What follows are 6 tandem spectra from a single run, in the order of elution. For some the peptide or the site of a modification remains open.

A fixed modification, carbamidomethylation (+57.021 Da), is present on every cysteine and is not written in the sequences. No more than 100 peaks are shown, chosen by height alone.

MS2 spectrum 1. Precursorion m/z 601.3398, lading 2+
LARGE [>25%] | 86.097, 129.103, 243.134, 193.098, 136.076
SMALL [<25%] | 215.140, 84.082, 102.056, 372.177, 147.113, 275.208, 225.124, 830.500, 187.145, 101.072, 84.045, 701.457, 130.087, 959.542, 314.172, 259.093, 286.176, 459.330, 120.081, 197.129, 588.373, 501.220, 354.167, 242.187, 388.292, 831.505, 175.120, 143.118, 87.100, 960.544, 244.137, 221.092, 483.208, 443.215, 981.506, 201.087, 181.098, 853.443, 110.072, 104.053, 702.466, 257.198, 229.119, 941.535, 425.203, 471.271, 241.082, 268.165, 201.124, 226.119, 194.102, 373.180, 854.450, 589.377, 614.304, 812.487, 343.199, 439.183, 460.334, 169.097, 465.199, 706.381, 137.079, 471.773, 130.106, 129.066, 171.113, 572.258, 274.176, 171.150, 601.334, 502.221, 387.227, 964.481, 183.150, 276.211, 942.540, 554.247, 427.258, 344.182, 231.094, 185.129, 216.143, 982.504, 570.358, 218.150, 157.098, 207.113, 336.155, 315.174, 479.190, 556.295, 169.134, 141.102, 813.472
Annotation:
y1: 147.113
y2: 275.208
y3: 388.292
y4: 459.330
y5: 588.373
y6: 701.457
y7: 830.500
y8: 959.542
b2: 243.134
b3: 372.177
b4: 501.220
b5: 614.304
y1-H2O: 129.103
y1-NH3: 130.087
y2-H2O: 257.198
y5-H2O: 570.358
y5-NH3²⁺: 286.176
y7-H2O: 812.487
y7-NH3: 813.472
y8-H2O: 941.535
y8-H2O²⁺: 471.271
b2-H2O: 225.124
b3-H2O: 354.167
b4-H2O: 483.208
a1: 102.056
a2: 215.140
a3: 344.182
precursor²⁺: 601.334
internal AL: 185.129
internal EA: 201.087
internal EE-H2O: 241.082
internal LK: 242.187
internal EE: 259.093
internal LEA: 314.172
internal LEAL: 427.258
internal ELEA: 443.215
imm. E-H2O: 84.045
imm. K-NH3: 84.082
imm. L/I: 86.097
imm. L/I 13C: 87.100
y1-H2O 13C: 130.106
a2 13C: 216.143
b2 13C: 244.137
y2 13C: 276.211
internal LEA 13C: 315.174
b3 13C: 373.180
y4 13C: 460.334
y8-H2O²⁺ 13C: 471.773
b4 13C: 502.221
y5 13C: 589.377
y6 13C: 702.466
y7 13C: 831.505
y8-H2O 13C: 942.540
y8 13C: 960.544
ID: [Formyl]-TLEELEALKK
Confidence in the match: 80%

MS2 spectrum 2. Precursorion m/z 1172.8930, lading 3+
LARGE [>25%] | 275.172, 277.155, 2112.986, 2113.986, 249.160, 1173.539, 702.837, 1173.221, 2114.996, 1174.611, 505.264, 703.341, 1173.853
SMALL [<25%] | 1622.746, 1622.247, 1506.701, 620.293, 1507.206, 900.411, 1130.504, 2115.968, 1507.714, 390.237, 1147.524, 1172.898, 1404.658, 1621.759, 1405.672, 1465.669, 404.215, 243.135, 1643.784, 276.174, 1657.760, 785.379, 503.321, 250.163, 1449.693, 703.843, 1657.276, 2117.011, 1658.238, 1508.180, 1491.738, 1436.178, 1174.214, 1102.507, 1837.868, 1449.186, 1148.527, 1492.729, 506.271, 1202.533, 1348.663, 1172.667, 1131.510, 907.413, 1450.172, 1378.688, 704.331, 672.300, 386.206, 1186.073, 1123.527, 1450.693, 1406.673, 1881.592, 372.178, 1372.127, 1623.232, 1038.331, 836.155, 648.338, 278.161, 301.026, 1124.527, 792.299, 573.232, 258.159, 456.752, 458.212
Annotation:
y3: 275.172
y4: 404.215
y5: 505.264
y6: 620.293
y11: 1147.524
y13: 1404.658
y13²⁺: 702.837
b2: 277.155
b3: 390.237
b5: 648.338
b12: 1378.688
b13: 1491.738
b20: 2112.986
b27²⁺: 1449.186
b28²⁺: 1506.701
b30²⁺: 1621.759
b31²⁺: 1657.276
y4-H2O: 386.206
y11-NH3: 1130.504
a2: 249.160
internal IE: 243.135
internal RT: 258.159
internal IEE: 372.178
a2 13C: 250.163
y3 13C: 276.174
b2 13C: 278.161
y5 13C: 506.271
y13²⁺ 13C: 703.341
y13²⁺ 13C2: 703.843
y11-NH3 13C: 1131.510
y11 13C: 1148.527
y13 13C: 1405.672
y13 13C2: 1406.673
b27²⁺ 13C: 1449.693
b13 13C: 1492.729
b28²⁺ 13C: 1507.206
b28²⁺ 13C2: 1507.714
b20 13C: 2113.986
b20 13C2: 2114.996
ID: YLIEEGGIDRTMISAGGYADTRPVESN[Deamidated]DTEAGK
Confidence in the match: 40%

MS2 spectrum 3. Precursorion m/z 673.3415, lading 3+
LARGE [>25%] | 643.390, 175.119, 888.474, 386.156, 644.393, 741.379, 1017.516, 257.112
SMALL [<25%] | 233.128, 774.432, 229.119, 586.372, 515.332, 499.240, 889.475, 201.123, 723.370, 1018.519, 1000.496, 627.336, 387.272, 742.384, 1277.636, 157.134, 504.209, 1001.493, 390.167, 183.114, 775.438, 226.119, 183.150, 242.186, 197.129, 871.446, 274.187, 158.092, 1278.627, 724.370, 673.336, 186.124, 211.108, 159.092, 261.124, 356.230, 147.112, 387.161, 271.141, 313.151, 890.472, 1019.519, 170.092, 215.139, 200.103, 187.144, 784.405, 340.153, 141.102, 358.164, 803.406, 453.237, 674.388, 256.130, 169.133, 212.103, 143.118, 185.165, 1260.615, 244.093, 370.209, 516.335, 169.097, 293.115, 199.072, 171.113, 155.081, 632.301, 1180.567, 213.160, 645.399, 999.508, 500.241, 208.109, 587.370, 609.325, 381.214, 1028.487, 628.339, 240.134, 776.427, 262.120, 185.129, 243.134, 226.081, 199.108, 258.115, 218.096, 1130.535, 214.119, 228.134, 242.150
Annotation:
y1: 175.119
y2: 274.187
y3: 387.272
y4: 515.332
y5: 586.372
y6: 643.390
y7: 774.432
y8: 888.474
y9: 1017.516
y11: 1277.636
b2: 229.119
b3: 358.164
b5: 627.336
b6: 741.379
b9: 1130.535
y1-NH3: 158.092
y8-NH3: 871.446
y9-H2O: 999.508
y9-NH3: 1000.496
y11-NH3: 1260.615
b2-H2O: 211.108
b3-H2O: 340.153
b4-H2O: 453.237
b5-H2O: 609.325
b6-H2O: 723.370
a2: 201.123
precursor³⁺: 673.336
internal LV-CO: 185.165
internal AQ: 200.103
internal NP: 212.103
internal LV: 213.160
internal EL-CO: 215.139
internal EN-H2O: 226.081
internal PY-CO: 233.128
internal QL: 242.150
internal EL: 243.134
internal EN: 244.093
internal PY: 261.124
internal K[Formyl]N: 271.141
internal YE: 293.115
internal GAQL: 370.209
internal PYE: 390.167
internal NPYE: 504.209
y4 13C: 516.335
y5 13C: 587.370
b5 13C: 628.339
y6 13C: 644.393
y6 13C2: 645.399
b6-H2O 13C: 724.370
b6 13C: 742.384
y7 13C: 775.438
y8 13C: 889.475
y8 13C2: 890.472
y9-NH3 13C: 1001.493
y9 13C: 1018.519
y9 13C2: 1019.519
ID: EVELK[Formyl]NPYENMGAQLVR
Confidence in the match: 80%
Could also be: [Formyl]-EVELKNPYENMGAQLVR [5%]
From protein: Chaperonin GroEL (groEL, A0A0K2G9S5); Protein positions: 58-74; Species: Nitrospira moscoviensis

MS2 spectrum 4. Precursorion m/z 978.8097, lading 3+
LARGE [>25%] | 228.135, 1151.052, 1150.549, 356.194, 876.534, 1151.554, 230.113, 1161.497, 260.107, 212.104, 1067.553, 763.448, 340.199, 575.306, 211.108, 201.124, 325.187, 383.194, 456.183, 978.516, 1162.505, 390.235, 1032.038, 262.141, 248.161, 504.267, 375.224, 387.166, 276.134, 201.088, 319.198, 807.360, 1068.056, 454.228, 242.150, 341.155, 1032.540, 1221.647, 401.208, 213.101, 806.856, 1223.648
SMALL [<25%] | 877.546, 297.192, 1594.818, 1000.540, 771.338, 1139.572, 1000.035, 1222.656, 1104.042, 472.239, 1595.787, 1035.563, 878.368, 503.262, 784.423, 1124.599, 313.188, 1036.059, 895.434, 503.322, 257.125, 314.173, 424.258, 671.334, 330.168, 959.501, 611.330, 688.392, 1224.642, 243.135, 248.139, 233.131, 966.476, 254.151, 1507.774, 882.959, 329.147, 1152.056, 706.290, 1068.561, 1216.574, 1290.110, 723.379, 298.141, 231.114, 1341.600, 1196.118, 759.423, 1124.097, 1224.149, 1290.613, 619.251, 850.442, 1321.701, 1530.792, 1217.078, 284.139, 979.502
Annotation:
y2: 262.141
y3: 375.224
y4: 504.267
y5: 575.306
y6: 688.392
y7: 759.423
y9: 959.501
y21²⁺: 1150.549
b2: 228.135
b3: 356.194
b4: 503.262
b2-NH3: 211.108
internal PAE: 298.141
internal EAL: 314.173
y21²⁺ 13C: 1151.052
y21²⁺ 13C2: 1151.554
y21²⁺ 13C3: 1152.056
ID: VQQFMPAEEGSERLQEDAEALAELDK picked at isotope +1
Confidence in the match: 90%
Modified residues: none; Formula: C124H197N33O47S; Theoretical neutral mass: 2932.3760 Da; From protein: Putative NHL repeat protein (NITMOv2_1342, A0A0K2G9Z7); Protein positions: 957-982; Species: Nitrospira moscoviensis

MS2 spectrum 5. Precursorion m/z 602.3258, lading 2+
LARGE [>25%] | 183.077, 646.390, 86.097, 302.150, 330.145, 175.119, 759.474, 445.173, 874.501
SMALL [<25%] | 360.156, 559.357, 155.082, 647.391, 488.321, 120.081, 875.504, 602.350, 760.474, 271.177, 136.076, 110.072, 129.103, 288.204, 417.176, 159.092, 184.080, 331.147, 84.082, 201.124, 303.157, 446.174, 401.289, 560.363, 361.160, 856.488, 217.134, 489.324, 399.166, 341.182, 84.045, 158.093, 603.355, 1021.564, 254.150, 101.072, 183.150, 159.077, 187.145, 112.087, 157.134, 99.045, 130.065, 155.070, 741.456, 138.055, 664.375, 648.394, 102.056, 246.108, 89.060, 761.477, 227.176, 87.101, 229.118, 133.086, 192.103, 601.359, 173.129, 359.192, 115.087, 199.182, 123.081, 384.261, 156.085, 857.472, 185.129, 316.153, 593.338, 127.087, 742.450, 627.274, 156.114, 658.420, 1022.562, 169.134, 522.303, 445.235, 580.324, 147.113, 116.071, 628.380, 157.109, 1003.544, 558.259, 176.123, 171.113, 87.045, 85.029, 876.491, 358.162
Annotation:
y1: 175.119
y2: 288.204
y3: 401.289
y4: 488.321
y5: 559.357
y6: 646.390
y7: 759.474
y8: 874.501
y9: 1021.564
b2: 183.077
b3: 330.145
b4: 445.173
b5: 558.259
y1-H2O: 157.109
y1-NH3: 158.093
y2-NH3: 271.177
y3-NH3: 384.261
y6-H2O: 628.380
y7-H2O: 741.456
y7-NH3: 742.450
y8-H2O: 856.488
y8-NH3: 857.472
b6-H2O: 627.274
a2: 155.082
a3: 302.150
a4: 417.176
internal SA: 159.077
internal LS-CO: 173.129
internal LL-CO: 199.182
internal LS: 201.124
internal LL: 227.176
internal DL: 229.118
internal SAS: 246.108
internal DLS: 316.153
internal LSAS: 359.192
internal PFD: 360.156
imm. L/I: 86.097
imm. R-NH3: 112.087
imm. F: 120.081
imm. L/I 13C: 87.101
a2 13C: 156.085
y1 13C: 176.123
b2 13C: 184.080
a3 13C: 303.157
b3 13C: 331.147
internal PFD 13C: 361.160
b4 13C: 446.174
y4 13C: 489.324
y5 13C: 560.363
y6 13C: 647.391
y6 13C2: 648.394
y7 13C: 760.474
y7 13C2: 761.477
y8 13C: 875.504
y9 13C: 1022.562
ID: [Formyl]-GPFDLSASLLR
Confidence in the match: 90%
Modified residues: formylation on the N-terminus; Formula: C54H86N14O17; Theoretical neutral mass: 1202.6295 Da; Precursor error: +6.2 ppm; From protein: Putative Vitamin B12 transporter BtuB (NITMOv2_1830, A0A0K2GBC1); Protein positions: 198-208; Species: Nitrospira moscoviensis

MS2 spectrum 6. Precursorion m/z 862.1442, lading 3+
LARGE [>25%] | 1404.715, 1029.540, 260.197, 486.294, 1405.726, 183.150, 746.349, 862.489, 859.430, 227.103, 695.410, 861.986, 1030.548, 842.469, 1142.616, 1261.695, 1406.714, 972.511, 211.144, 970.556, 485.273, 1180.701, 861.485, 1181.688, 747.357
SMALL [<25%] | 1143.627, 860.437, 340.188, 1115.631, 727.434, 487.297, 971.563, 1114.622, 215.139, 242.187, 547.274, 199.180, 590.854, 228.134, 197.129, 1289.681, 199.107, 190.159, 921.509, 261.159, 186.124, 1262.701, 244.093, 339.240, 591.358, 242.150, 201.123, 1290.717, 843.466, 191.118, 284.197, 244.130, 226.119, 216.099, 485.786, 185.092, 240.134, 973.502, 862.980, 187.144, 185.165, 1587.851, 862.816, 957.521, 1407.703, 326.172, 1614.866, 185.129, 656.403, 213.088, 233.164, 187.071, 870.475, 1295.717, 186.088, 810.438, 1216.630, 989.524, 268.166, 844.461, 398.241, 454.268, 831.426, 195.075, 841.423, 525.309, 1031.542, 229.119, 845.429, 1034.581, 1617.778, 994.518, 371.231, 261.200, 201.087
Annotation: nothing assigned
ID: unassigned

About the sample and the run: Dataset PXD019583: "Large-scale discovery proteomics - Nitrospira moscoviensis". Species sampled: Nitrospira moscoviensis. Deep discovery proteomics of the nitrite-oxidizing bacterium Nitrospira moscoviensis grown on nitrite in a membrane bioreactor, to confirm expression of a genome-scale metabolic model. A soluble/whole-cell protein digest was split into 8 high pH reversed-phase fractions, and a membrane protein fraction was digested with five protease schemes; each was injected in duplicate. Recorded for this sample: strain: M-1; genome: NZ_CP011801.1; material: cells; medium: NOB mineral salts medium with nitrite; setting: membrane bioreactor, steady state; extract: membrane protein fraction (DDM solubilised). Protein digestion was performed with trypsin. Data were collected on Q Exactive.